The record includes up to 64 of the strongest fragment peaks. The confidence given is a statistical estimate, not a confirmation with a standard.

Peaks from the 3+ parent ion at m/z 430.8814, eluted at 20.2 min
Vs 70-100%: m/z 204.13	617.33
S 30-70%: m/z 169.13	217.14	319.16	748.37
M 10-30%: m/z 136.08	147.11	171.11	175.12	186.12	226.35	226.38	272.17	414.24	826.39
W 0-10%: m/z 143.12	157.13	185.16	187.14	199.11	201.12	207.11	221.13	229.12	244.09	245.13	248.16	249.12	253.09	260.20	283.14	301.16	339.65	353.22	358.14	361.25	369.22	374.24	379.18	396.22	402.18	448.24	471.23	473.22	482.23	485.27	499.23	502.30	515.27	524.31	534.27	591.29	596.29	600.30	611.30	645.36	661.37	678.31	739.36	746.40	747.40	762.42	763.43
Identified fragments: 175.12 y1, 448.24 y3, 611.30 y4, 739.36 y5, 826.39 y6, 482.23 y7++, 596.29 y9++, 473.22 y7-H2O++, 534.27 b5-H2O, 185.16 a2, 136.08 Y immonium
Possible peptides: {"VIDHSQYLC(cam)R": 0.90}
Error: +2.9 ppm; Intensity explained: 9%; Backbone bonds with an ion: 7 of 9; Precursor neutral mass: 1289.622 Da

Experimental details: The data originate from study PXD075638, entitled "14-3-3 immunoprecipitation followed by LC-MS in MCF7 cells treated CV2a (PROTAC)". Sample source (organism): Homo sapiens. Pan-14-3-3 antibody immunoprecipitation from 1 mg lysate on protein A/G magnetic beads, on-bead trypsin digestion, C18 desalting; nanoLC C18 50 cm, 68 min gradient, Orbitrap Exploris 480, DDA HCD positive mode. Sample details: strain: MCF7; material: cells; extract: pan-14-3-3 immunoprecipitation. Proteins were subjected to digestion with trypsin. Spectra were acquired by HCD fragmentation; the instrument was Orbitrap Exploris 480.